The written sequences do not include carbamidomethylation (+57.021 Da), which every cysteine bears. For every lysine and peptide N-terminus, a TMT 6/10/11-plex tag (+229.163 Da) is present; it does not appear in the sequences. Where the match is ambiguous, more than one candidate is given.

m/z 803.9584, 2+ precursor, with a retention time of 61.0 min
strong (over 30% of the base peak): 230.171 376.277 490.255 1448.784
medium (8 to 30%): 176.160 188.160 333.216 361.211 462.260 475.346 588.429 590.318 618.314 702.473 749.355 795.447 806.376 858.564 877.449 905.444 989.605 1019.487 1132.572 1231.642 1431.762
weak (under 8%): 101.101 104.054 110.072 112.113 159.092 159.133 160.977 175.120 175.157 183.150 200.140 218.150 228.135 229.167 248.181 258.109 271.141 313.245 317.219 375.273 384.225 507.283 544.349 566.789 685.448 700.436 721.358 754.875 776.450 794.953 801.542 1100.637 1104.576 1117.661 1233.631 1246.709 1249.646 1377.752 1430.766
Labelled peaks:
- 376.277: y1
- 475.346: y2
- 588.429: y3
- 702.473: y4
- 801.542: y5
- 858.564: y6
- 989.605: y7
- 1117.661: y8
- 1246.709: y9
- 361.211: b1
- 490.255: b2
- 618.314: b3
- 749.355: b4
- 806.376: b5
- 905.444: b6
- 1019.487: b7
- 1132.572: b8
- 1231.642: b9
- 685.448: y4-NH3
- 1100.637: y8-NH3
- 333.216: a1
- 462.260: a2
- 590.318: a3
- 721.358: a4
- 877.449: a6
- 1104.576: a8
- 794.953: p-H2O++
- 795.447: p-NH3++
- 200.140: internal-NL-CO
- 228.135: internal-NL
- 258.109: internal-EQ
- 271.141: internal-GVN
- 384.225: internal-GVNL
- 104.054: M immonium
- 230.171: intact tag
First choice: MEQMGVNLVK (0.99)
Error: +2.1 ppm
Bond coverage: 9 of 9
Source protein: Cellular retinoic acid-binding protein 1 (FABP2, I3JKX5)
Organism: Oreochromis niloticus
Observed mass: 1605.902 Da
Termini: one end was not made by the enzyme

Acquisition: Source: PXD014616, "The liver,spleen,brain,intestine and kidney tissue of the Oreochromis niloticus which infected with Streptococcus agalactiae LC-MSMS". Organism(s): Oreochromis niloticus niloticus. Experimental condition: fraction: 5. Proteolysis: trypsin. Fragmentation: HCD; instrument: Q Exactive.